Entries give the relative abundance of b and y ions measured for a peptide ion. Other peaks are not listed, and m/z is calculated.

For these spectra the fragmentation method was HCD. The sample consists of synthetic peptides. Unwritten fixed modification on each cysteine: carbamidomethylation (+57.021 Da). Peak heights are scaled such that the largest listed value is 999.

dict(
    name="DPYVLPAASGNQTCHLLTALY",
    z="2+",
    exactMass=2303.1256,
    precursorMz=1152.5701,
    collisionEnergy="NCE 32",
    peaks={182.081: (12, "y1"), 213.087: (134, "b2"), 295.165: (23, "y2"), 376.150: (999, "b3"), 475.219: (624, "b4"), 588.303: (248, "b5"), 667.332: (68, "y11++"), 827.430: (10, "b8"), 830.477: (28, "y7"), 858.922: (18, "y16++"), 990.508: (10, "y8"), 1091.555: (19, "y9"), 1219.614: (12, "y10"), 1390.678: (21, "y12"), 1477.710: (45, "y13"), 1548.748: (32, "y14"), 1619.785: (24, "y15"), 1716.837: (286, "y16"), 1829.921: (60, "y17")}
)

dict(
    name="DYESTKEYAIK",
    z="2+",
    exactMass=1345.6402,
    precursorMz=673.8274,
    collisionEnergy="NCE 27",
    peaks={147.113: (999, "y1"), 260.197: (231, "y2"), 279.098: (397, "b2"), 408.140: (150, "b3"), 470.261: (251, "y8++"), 494.297: (168, "y4"), 534.782: (508, "y9++"), 544.233: (104, "b9++"), 616.314: (606, "y10++"), 939.515: (493, "y8"), 1068.557: (245, "y9"), 1087.458: (285, "b9"), 1200.542: (168, "b10")}
)

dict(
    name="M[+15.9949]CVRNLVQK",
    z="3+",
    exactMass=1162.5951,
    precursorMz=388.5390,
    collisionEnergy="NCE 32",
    peaks={147.113: (999, "y1"), 244.166: (49, "y4++"), 275.171: (232, "y2"), 308.073: (40, "b2"), 339.147: (95, "b5++"), 374.240: (270, "y3"), 379.238: (246, "y6++"), 395.689: (32, "b6++"), 407.142: (30, "b3"), 428.772: (310, "y7++"), 487.324: (38, "y4"), 508.787: (120, "y8++"), 601.367: (69, "y5"), 677.286: (147, "b5"), 790.370: (104, "b6")}
)

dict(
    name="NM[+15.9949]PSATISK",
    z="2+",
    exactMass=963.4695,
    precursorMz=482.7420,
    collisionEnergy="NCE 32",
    peaks={147.113: (55, "y1"), 234.145: (135, "y2"), 262.086: (417, "b2"), 347.229: (62, "y3"), 352.203: (118, "y7++"), 425.721: (32, "y8++"), 446.170: (2, "b4"), 448.277: (71, "y4"), 519.314: (68, "y5"), 606.346: (103, "y6"), 618.255: (3, "b6"), 703.398: (999, "y7"), 850.434: (3, "y8")}
)